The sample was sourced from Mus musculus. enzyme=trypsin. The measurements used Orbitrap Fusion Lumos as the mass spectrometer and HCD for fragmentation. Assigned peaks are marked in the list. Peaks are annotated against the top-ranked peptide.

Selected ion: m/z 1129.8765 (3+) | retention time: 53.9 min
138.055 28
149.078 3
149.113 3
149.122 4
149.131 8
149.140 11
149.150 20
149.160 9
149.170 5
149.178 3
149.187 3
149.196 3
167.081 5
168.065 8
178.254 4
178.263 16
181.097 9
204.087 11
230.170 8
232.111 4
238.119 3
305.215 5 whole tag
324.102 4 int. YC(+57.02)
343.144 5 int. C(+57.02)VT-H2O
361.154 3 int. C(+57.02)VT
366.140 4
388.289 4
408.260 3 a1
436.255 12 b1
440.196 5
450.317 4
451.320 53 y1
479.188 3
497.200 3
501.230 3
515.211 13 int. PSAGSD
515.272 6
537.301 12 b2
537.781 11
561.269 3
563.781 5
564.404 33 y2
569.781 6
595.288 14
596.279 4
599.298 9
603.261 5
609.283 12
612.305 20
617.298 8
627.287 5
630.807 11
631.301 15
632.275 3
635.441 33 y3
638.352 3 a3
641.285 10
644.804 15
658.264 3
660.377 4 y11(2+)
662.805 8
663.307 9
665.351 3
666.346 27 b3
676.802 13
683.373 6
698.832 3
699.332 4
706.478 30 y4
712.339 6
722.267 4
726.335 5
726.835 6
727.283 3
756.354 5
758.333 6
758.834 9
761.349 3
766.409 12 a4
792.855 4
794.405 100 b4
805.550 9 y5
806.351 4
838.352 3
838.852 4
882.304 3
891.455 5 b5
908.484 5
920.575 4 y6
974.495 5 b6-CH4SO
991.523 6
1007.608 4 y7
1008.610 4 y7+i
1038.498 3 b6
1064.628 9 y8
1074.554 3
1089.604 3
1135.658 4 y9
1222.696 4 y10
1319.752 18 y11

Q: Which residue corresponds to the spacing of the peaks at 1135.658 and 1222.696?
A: Delta = 87.038; match: serine (S) (residue mass 87.032).

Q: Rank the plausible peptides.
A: (+304.21)-MTEQPM(+15.99)M(+15.99)C(+57.02)AYC(+57.02)VTEPSAGSDVAAIK(+304.21), 90%

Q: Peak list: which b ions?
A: b1, b2, b3, b4, b5 and b6.

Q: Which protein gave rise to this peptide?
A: Medium-chain specific acyl-CoA dehydrogenase, mitochondrial (Acadm, P45952), residues 149 to 173.

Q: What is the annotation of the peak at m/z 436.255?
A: m/z 436.255 is assigned as b1, that is, the first residue (M), charge 1+.

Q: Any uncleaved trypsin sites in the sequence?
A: None were missed.